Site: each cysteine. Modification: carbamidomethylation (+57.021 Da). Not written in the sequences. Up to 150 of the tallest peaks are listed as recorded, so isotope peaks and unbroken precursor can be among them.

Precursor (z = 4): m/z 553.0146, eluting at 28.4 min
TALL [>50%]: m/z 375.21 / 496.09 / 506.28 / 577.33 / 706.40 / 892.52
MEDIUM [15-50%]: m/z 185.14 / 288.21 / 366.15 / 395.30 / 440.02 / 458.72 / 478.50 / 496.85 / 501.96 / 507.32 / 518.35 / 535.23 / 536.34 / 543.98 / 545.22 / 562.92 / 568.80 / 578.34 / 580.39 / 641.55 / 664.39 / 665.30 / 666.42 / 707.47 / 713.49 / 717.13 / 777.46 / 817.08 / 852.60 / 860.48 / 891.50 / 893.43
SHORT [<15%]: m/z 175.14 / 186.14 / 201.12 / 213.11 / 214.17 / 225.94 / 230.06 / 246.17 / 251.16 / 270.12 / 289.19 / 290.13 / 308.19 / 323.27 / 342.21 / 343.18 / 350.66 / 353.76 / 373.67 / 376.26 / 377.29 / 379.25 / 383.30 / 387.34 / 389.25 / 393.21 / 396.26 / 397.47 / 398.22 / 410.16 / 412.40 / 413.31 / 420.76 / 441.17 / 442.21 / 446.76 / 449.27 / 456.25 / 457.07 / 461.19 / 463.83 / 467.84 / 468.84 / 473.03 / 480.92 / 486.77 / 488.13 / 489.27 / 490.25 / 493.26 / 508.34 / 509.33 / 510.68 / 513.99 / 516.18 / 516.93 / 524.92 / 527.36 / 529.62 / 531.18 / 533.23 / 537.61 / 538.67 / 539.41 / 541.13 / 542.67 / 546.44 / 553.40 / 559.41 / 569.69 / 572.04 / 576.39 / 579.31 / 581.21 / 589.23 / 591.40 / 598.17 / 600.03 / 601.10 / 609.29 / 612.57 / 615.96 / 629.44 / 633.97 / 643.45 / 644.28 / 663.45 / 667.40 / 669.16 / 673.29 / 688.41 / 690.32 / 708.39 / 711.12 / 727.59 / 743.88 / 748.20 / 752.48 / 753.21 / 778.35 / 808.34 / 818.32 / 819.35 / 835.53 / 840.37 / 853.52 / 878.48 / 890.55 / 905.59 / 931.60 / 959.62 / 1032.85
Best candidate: HIN[+0.9840]AHATSTPQGDTAEAMSIR
Estimated confidence: 0.90
Monoisotopic mass: 2208.0229 Da | Precursor mass error: +2.9 ppm
Ion assignments: 577.33 is y5, 506.28 is y4, 706.40 is y6, 375.21 is y3, 707.47 is y6 iso1, 666.42 is b13 2+, 288.21 is y2, 777.46 is y7, 507.32 is y4 iso1, 578.34 is y5 iso1, 717.13 is b14 2+, 860.48 is y8-H2O, 580.39 is b11 2+, 366.15 is b3, 852.60 is b17 2+, 817.08 is b16 2+, 376.26 is y3 iso1, 467.84 is b9 2+, 175.14 is y1, 752.48 is b15 2+, 778.35 is y7 iso1, 251.16 is b2, 878.48 is y8

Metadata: Source species: Cutibacterium granulosum DSM 20700. Enzymatic digestion was performed using trypsin. MS2 spectra: CID, acquired on Orbitrap Fusion Lumos. Expect fragment mass errors of up to 0.5 m/z.